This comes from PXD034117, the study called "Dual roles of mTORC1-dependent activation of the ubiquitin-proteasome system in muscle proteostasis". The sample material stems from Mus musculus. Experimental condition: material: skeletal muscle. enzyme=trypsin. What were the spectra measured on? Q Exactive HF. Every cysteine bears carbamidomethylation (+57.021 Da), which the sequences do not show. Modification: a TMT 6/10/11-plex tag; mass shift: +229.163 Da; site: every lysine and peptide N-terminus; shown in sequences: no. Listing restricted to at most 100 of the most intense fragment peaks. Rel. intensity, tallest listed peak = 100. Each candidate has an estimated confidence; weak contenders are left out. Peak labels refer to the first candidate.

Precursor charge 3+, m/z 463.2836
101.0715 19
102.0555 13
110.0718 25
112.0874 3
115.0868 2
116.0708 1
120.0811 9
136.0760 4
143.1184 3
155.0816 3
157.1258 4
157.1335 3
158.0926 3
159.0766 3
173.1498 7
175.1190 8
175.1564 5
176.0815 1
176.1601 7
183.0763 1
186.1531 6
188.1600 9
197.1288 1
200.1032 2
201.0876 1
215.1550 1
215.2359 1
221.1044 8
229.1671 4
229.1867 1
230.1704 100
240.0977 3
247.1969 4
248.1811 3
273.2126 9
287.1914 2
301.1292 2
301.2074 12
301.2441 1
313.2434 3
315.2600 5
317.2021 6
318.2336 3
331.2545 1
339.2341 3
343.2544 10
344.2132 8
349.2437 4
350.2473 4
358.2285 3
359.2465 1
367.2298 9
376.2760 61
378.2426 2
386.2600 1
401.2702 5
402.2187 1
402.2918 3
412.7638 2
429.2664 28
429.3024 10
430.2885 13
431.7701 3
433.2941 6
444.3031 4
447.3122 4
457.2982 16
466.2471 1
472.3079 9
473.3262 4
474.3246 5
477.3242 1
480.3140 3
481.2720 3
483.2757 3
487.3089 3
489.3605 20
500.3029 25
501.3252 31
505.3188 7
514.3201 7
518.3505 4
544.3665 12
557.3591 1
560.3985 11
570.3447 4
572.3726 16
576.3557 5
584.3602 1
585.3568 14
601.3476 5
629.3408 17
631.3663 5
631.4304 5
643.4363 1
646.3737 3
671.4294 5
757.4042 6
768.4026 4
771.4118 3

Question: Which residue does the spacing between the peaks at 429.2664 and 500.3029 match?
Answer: The distance between the peaks is 71.0365, which fits the residue mass of alanine (A), 71.0371.

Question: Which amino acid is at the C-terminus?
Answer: Lysine, written K.

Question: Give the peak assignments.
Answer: 376.28 -> y1 +K, 489.36 -> y2 +L, 560.40 -> y3 +A, 631.43 -> y4 +A, 301.21 -> b1 +A, 429.27 -> b2 +Q, 500.30 -> b3 +A, 629.34 -> b4 +E, 757.40 -> b5 +Q, 359.25 -> y1-NH3, 483.28 -> b3-NH3, 273.21 -> a1, 401.27 -> a2, 472.31 -> a3, 601.35 -> a4, 101.07 -> imm(Q), 102.06 -> imm(E), 230.17 -> intact tag

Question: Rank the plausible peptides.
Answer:
  AQAEQAALK: very high, 99%

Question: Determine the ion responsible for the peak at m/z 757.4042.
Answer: That peak, m/z 757.4042, is b5: the first 5 residues (AQAEQ), charge 1+.